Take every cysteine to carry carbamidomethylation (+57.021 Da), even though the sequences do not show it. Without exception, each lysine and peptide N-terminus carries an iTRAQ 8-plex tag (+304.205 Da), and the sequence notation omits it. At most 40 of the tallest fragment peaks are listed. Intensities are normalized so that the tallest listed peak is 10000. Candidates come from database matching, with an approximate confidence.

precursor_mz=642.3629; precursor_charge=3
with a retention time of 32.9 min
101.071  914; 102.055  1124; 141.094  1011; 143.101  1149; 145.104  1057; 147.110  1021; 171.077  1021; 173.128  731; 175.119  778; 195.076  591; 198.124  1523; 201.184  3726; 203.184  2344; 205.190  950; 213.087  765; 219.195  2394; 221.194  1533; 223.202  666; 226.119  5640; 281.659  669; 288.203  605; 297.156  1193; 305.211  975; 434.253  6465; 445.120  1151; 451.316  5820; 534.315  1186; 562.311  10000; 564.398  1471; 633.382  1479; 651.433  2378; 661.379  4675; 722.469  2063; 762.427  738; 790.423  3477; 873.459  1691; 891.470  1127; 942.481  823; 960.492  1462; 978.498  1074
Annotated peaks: [(101.07, "imm Q"), (102.06, "imm E"), (198.12, "int(PQ-CO)"), (226.12, "int(PQ)"), (297.16, "int(PQA)"), (305.21, "intact tag"), (434.25, "b1+"), (451.32, "y1+"), (534.32, "a2+"), (562.31, "b2+"), (564.40, "y2+"), (633.38, "a3+"), (651.43, "y3+"), (661.38, "b3+"), (722.47, "y4+"), (762.43, "a4+"), (790.42, "b4+"), (873.46, "b5-H2O+"), (891.47, "b5+"), (960.49, "b6-H2O+"), (978.50, "b6+")]
Possible peptides:
#1 EQVETSPQASLK (prob. 99%)
PTMs: only the fixed ones; Matched intensity: 71%; Bonds covered: 10 of 11

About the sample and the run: The material is from Rattus rattus. Conditions of this sample: material: INS-1E insulinoma cells; strain: INS-1E. Proteolytic enzyme: trypsin. Acquisition details: instrument LTQ Orbitrap Velos, fragmentation HCD.